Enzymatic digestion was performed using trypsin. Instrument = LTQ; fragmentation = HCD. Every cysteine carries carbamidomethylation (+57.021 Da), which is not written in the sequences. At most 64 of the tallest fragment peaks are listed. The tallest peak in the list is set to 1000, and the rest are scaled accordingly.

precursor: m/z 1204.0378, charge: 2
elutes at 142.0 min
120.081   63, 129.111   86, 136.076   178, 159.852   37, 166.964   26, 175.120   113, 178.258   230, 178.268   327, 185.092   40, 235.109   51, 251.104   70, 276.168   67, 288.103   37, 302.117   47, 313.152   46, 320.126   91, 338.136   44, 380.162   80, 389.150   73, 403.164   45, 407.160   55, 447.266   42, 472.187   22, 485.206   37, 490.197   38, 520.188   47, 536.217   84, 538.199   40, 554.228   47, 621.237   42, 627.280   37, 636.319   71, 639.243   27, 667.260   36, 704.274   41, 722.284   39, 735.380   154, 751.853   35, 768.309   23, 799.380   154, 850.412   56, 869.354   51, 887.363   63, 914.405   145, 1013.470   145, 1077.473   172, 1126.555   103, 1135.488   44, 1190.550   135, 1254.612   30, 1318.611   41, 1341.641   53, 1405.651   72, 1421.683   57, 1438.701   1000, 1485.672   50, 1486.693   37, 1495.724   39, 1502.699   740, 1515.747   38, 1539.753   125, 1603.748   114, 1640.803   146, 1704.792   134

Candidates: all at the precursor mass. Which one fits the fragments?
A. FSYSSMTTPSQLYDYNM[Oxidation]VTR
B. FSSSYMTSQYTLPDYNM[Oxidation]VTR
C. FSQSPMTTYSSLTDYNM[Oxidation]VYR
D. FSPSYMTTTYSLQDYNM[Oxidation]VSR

The answer is A. In terms of matched b and y ions, the counts are 15 for A, 8 for B, 4 for C and 2 for D.

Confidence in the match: very high, 99%
Annotation: 120.081 (imm. F), 136.076 (imm. Y), 175.120 (y1), 235.109 (b2), 276.168 (y2), 313.152 (int. PSQ), 320.126 (int. SYS-H2O), 338.136 (int. SYS), 380.162 (b3-H2O), 407.160 (int. SSMT), 485.206 (b4), 554.228 (b5-H2O), 636.319 (y5), 735.380 (y6-CH4SO), 751.853 (y12²⁺), 799.380 (y6), 850.412 (y7-CH4SO), 887.363 (b8-H2O), 914.405 (y7), 1013.470 (y8-CH4SO), 1077.473 (y8), 1126.555 (y9-CH4SO), 1190.550 (y9), 1254.612 (y10-CH4SO), 1318.611 (y10), 1341.641 (y11-CH4SO), 1405.651 (y11), 1438.701 (y12-CH4SO), 1485.672 (y12-NH3), 1502.699 (y12), 1539.753 (y13-CH4SO), 1603.748 (y13), 1640.803 (y14-CH4SO), 1704.792 (y14)